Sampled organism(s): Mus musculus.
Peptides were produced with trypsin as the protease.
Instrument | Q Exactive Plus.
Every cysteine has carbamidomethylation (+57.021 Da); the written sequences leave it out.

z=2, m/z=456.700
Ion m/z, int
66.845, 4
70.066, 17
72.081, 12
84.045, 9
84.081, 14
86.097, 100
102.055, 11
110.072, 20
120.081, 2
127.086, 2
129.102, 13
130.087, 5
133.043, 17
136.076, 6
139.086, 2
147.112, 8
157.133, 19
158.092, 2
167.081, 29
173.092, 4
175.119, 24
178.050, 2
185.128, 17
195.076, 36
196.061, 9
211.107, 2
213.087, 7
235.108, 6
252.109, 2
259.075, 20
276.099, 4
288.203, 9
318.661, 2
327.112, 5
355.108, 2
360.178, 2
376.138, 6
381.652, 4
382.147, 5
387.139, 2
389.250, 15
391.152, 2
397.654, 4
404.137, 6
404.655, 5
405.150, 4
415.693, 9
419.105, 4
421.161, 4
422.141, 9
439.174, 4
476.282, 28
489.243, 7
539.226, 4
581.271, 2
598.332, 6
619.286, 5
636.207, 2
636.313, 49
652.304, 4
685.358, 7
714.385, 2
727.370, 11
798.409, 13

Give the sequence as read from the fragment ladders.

The precursor m/z of 456.700 at charge 2+ translates to a neutral mass of 911.385 Da.

y series (read from the C-terminus; start 19.018, water plus a proton):
y1 175.119: +156.101 = R
y2 288.203: +113.084 = L/I
y3 389.250: +101.047 = T
y4 476.282: +87.032 = S
y5 636.313: +160.031 = C(+57.02)
Step from the last y ion to MH+: 276.08 = possibly E + M(+15.99)

The steps fix <276.08>CSTLR, where a mass stands for residues that they leave open. Read L as L or I.

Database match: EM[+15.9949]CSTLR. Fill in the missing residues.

276.08: EM[+15.9949], 276.078 by calculation
The peptide's calculated mass is 911.384 Da.

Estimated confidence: 99%
Peak identities: 84.045 (Imm-E-H2O); 86.097 (Imm-L/I); 102.055 (a1); 133.043 (Imm-C(cam)); 158.092 (y1-NH3); 175.119 (y1); 213.087 (b2-CH4SO); 259.075 (b2-H2O); 288.203 (y2); 318.661 (y5++); 389.250 (y3); 419.105 (b3-H2O); 476.282 (y4); 619.286 (y5-NH3); 636.313 (y5)